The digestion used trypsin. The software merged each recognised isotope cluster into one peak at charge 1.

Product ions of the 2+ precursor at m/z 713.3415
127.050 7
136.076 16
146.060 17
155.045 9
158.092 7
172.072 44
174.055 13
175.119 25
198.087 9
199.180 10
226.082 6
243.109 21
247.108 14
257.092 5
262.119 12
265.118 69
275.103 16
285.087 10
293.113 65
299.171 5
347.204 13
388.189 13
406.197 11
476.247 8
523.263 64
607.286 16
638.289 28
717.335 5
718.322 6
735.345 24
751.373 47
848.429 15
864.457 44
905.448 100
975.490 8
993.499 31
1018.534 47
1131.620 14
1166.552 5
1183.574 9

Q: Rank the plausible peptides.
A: {"GNAW[+3.9949]EIIDGSGFR": "high"}

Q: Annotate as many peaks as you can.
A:
ion	m/z
y5	523.263
y7	751.373
y8	864.457
b2	172.072
y9	993.499
y6	638.289
y1	175.119
b3	243.109
b2-NH3	155.045
y10	1183.574
y9-H2O	975.490
y1-NH3	158.092
b3-NH3	226.082
y10-NH3	1166.552

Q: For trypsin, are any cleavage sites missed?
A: The peptide contains none.

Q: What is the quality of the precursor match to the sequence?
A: Using the theoretical m/z of 713.3415, one obtains an error of 0.0 ppm.

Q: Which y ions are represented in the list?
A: y1, y5, y6, y7, y8, y9 and y10.

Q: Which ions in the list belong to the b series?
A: b2 and b3.